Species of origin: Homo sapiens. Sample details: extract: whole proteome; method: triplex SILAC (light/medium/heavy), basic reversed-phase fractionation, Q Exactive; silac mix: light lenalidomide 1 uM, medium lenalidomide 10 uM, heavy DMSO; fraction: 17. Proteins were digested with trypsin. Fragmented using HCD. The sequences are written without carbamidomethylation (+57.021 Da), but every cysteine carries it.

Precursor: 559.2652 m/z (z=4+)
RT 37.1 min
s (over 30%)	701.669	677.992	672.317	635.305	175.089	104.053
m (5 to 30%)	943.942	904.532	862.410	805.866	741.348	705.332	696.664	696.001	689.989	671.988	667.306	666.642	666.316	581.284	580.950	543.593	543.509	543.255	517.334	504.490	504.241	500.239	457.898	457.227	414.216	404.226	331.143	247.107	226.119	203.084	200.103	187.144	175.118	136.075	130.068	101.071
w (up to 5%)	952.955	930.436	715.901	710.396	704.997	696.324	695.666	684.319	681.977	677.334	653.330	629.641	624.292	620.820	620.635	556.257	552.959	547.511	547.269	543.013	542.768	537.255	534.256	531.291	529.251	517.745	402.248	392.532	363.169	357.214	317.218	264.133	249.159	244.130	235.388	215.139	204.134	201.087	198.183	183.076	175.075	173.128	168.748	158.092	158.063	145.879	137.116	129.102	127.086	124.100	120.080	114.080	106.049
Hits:
- MAQYLEEERHMREENLR (firm, 99%)
Molecular formula: C92H148N30O31S2; Monoisotopic mass: 2233.0368 Da; Matched intensity: 61%; Bond coverage: 12 of 16; From protein: Coiled-coil domain-containing protein 6 (CCDC6, Q16204); Organism: Homo sapiens
Peak assignments:
101.071 imm(Q)
104.053 imm(M)
136.075 imm(Y)
158.092 y_1-17
175.089 a_2
175.118 y_1
200.103 internal-AQ
203.084 b_2
331.143 b_3
402.248 y_3
414.216 y_9^3
457.227 y_10^3
500.239 y_11^3
531.291 y_4
534.256 y_8-17^2
542.768 y_8^2
543.255 y_12^3
543.593 y_12^3 iso1
580.950 y_13^3
581.284 y_13^3 iso1
620.820 y_9^2
635.305 y_14^3
677.992 y_15^3
701.669 y_16^3
741.348 y_11-17^2
805.866 y_12-17^2
862.410 y_13-17^2
930.436 y_7-17
943.942 y_14-17^2